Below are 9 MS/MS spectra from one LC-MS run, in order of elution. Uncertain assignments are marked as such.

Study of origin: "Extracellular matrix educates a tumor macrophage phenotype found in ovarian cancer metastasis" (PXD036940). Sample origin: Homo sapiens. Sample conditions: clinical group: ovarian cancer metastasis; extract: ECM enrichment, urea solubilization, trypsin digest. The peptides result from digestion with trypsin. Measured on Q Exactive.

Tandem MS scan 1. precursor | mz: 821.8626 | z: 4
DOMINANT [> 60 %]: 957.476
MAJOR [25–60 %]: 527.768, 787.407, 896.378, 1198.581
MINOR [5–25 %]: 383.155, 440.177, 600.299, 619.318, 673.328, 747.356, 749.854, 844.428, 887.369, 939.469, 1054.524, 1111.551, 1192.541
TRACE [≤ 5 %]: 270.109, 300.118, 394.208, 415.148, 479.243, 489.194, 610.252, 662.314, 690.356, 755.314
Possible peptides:
#1 GPAGPP(+15.99)GGP(+15.99)GDKGDP(+15.99)GEDGQP(+15.99)GPDGPP(+15.99)GPAGTTGQR (confidence 30%)
Peaks accounted for: 270.109 -> int(GPD), 300.118 -> int(P(+15.99)GE), 383.155 -> int(P(+15.99)GPD), 394.208 -> y8²⁺, 415.148 -> int(DP(+15.99)GE), 440.177 -> int(P(+15.99)GPDG), 479.243 -> y10²⁺, 527.768 -> y11²⁺, 619.318 -> y6, 662.314 -> y14²⁺, 673.328 -> y7-NH3, 690.356 -> y7, 747.356 -> y16²⁺, 787.407 -> y8, 844.428 -> y9, 887.369 -> b20-H2O²⁺, 896.378 -> b20²⁺, 939.469 -> y10-H2O, 957.476 -> y10, 1054.524 -> y11, 1111.551 -> y12

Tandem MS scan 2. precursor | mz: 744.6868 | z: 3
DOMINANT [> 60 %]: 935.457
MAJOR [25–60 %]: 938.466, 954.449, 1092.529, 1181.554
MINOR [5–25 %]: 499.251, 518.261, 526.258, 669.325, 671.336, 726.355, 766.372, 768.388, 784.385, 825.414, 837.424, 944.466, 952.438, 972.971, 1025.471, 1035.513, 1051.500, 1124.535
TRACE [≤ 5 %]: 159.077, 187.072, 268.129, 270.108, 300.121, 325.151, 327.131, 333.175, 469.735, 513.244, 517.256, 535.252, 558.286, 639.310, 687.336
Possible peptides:
#1 GETGPAGRP(+15.99)GEVGP(+15.99)P(+15.99)GPP(+15.99)GPAGEK (confidence 60%)
#2 GETGPAGRP(+15.99)GEVGP(+15.99)P(+15.99)GPPGP(+15.99)AGEK (confidence 5%)
The site of the modification is ambiguous.
Peaks accounted for, assuming the first: 159.077 -> a2, 187.072 -> b2, 268.129 -> int(P(+15.99)GP), 270.108 -> b3-H2O, 300.121 -> int(P(+15.99)GE), 325.151 -> int(GPP(+15.99)G), 327.131 -> b4-H2O, 333.175 -> y3, 469.735 -> y10²⁺, 513.244 -> b11²⁺, 517.256 -> y11-H2O²⁺, 526.258 -> y11²⁺, 535.252 -> int(P(+15.99)GPP(+15.99)GP), 558.286 -> y6, 671.336 -> y7, 726.355 -> b8, 768.388 -> y8, 825.414 -> y9, 935.457 -> y20-H2O²⁺, 938.466 -> y10, 944.466 -> y20²⁺, 972.971 -> y21²⁺, 1025.471 -> b11, 1051.500 -> y11, 1124.535 -> b12, 1181.554 -> b13

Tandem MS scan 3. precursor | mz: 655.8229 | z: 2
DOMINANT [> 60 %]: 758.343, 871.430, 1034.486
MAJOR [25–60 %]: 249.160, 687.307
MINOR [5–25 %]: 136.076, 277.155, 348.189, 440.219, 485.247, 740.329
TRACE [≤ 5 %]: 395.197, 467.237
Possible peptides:
#1 YLYLASN(+0.98)HSNK (confidence 98%)
Modified residues: deamidation on N7; Elemental formula: C59H87N15O19; Monoisotopic mass: 1309.6303 Da; Taxon: Homo sapiens
Peaks accounted for: 136.076 -> immonium Y, 249.160 -> a2, 277.155 -> b2, 348.189 -> y3, 440.219 -> b3, 467.237 -> y4-H2O, 485.247 -> y4, 687.307 -> y6, 740.329 -> y7-H2O, 758.343 -> y7, 871.430 -> y8, 1034.486 -> y9

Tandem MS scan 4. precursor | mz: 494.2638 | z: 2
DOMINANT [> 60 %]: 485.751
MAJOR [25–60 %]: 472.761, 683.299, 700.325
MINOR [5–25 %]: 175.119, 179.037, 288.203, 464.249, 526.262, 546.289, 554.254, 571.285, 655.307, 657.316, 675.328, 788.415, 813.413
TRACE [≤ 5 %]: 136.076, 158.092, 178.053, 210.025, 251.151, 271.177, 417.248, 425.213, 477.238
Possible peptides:
#1 (+43.01)-RIEEEIR (confidence 55%)
#2 (+43.01)-RLEEELR (confidence 15%)
#3 (+43.01)-RLEEEIR (confidence 15%)
I/L variants: identical fragment masses.
Peaks accounted for, assuming the first: 158.092 -> y1-NH3, 175.119 -> y1, 271.177 -> y2-NH3, 288.203 -> y2, 417.248 -> y3, 425.213 -> b3-NH3, 485.751 -> p-NH3²⁺, 546.289 -> y4, 554.254 -> b4-NH3, 571.285 -> b4, 657.316 -> y5-H2O, 675.328 -> y5, 683.299 -> b5-NH3, 700.325 -> b5, 788.415 -> y6, 813.413 -> b6

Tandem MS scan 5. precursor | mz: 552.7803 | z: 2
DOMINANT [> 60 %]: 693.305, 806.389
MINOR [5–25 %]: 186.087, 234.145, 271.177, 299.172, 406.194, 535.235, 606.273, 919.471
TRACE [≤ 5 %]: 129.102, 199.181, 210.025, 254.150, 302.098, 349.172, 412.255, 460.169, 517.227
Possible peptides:
#1 (+43.01)-AAIISAEGDSK (confidence 85%)
Modified residues: carbamylation on the N-terminus; Elemental formula: C45H77N13O19; Monoisotopic mass: 1103.5459 Da; Taxon: Homo sapiens
Peaks accounted for: 129.102 -> y1-H2O, 186.087 -> b2, 234.145 -> y2, 271.177 -> a3, 299.172 -> b3, 302.098 -> int(EGD), 349.172 -> y3, 406.194 -> y4, 412.255 -> b4, 517.227 -> y5-H2O, 535.235 -> y5, 606.273 -> y6, 693.305 -> y7, 806.389 -> y8, 919.471 -> y9

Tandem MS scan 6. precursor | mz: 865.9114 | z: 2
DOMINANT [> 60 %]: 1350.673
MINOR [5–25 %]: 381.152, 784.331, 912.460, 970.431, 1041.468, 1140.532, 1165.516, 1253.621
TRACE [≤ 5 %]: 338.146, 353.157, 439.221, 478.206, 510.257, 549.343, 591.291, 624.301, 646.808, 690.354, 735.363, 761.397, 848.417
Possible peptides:
#1 (+43.01)-EAHPLVASVC(+57.02)NAYEK (confidence 85%)
Modified residues: carbamylation on the N-terminus and carbamidomethylation on C10; Elemental formula: C74H115N21O25S; Monoisotopic mass: 1729.8094 Da; Taxon: Homo sapiens
Peaks accounted for: 353.157 -> a3, 381.152 -> b3, 439.221 -> y3, 478.206 -> b4, 510.257 -> y4, 591.291 -> b5, 624.301 -> y5, 646.808 -> b12²⁺, 690.354 -> b6, 735.363 -> y13-H2O²⁺, 761.397 -> b7, 784.331 -> y6, 970.431 -> y8, 1041.468 -> y9, 1140.532 -> y10, 1253.621 -> y11, 1350.673 -> y12

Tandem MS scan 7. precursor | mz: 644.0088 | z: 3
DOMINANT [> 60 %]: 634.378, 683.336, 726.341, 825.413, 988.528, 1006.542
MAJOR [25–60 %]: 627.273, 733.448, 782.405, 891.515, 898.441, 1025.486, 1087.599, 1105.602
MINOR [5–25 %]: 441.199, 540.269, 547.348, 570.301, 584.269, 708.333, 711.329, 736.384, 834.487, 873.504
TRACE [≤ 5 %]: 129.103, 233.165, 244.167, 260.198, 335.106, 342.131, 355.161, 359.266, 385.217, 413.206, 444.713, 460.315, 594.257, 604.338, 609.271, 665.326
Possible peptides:
#1 (+43.01)-GGKPDEVVVDGTVSSTVLK (confidence 75%)
Peaks accounted for: 129.103 -> y1-H2O, 260.198 -> y2, 342.131 -> int(PDE), 355.161 -> b7-NH3²⁺, 359.266 -> y3, 413.206 -> b8²⁺, 441.199 -> int(PDEV), 460.315 -> y4, 540.269 -> int(PDEVV), 547.348 -> y5, 609.271 -> b6-H2O, 627.273 -> b6, 634.378 -> y6, 683.336 -> b14-H2O²⁺, 708.333 -> b7-H2O, 726.341 -> b7, 733.448 -> y7, 825.413 -> b8, 834.487 -> y8, 873.504 -> y9-H2O, 891.515 -> y9, 988.528 -> y10-H2O, 1006.542 -> y10, 1087.599 -> y11-H2O, 1105.602 -> y11

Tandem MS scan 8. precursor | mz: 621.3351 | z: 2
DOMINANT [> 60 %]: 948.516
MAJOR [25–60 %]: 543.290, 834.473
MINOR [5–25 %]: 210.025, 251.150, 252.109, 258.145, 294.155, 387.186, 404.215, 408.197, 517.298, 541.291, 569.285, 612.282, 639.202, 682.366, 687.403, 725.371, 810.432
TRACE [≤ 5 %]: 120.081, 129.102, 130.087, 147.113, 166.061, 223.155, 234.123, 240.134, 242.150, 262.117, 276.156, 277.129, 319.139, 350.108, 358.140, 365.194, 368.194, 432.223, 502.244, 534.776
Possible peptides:
#1 (+43.01)-IHNFGLIQEK (confidence 90%)
Modified residues: carbamylation on the N-terminus; Elemental formula: C56H88N16O16; Monoisotopic mass: 1240.6564 Da; Taxon: Homo sapiens
Peaks accounted for: 120.081 -> immonium F, 129.102 -> a1, 130.087 -> y1-NH3, 147.113 -> y1, 234.123 -> int(NF-CO), 242.150 -> int(IQ), 252.109 -> int(HN), 258.145 -> y2-H2O, 262.117 -> int(NF), 276.156 -> y2, 294.155 -> b2, 319.139 -> int(NFG), 387.186 -> y3-NH3, 404.215 -> y3, 408.197 -> b3, 432.223 -> int(NFGL), 517.298 -> y4, 534.776 -> y9-NH3²⁺, 543.290 -> y9²⁺, 612.282 -> b5, 687.403 -> y6, 725.371 -> b6, 834.473 -> y7, 948.516 -> y8

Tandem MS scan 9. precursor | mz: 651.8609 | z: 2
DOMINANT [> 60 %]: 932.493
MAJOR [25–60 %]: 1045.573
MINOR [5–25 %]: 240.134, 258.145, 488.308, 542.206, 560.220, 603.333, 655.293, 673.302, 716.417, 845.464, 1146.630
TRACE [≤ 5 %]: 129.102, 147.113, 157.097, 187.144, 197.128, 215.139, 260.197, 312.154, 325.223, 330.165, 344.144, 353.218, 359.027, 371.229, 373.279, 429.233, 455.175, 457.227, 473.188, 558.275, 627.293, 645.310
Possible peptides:
#1 (+43.01)-LTLSELDDIIK (confidence 80%)
Peaks accounted for: 129.102 -> a1, 147.113 -> y1, 157.097 -> b1, 187.144 -> int(TL-CO), 197.128 -> int(TL-H2O), 215.139 -> int(TL), 240.134 -> b2-H2O, 258.145 -> b2, 260.197 -> y2, 312.154 -> int(LSE-H2O), 330.165 -> int(LSE), 344.144 -> int(LDD), 353.218 -> b3-H2O, 371.229 -> b3, 373.279 -> y3, 457.227 -> int(LDDI), 473.188 -> int(ELDD), 488.308 -> y4, 603.333 -> y5, 716.417 -> y6, 845.464 -> y7, 932.493 -> y8, 1045.573 -> y9, 1146.630 -> y10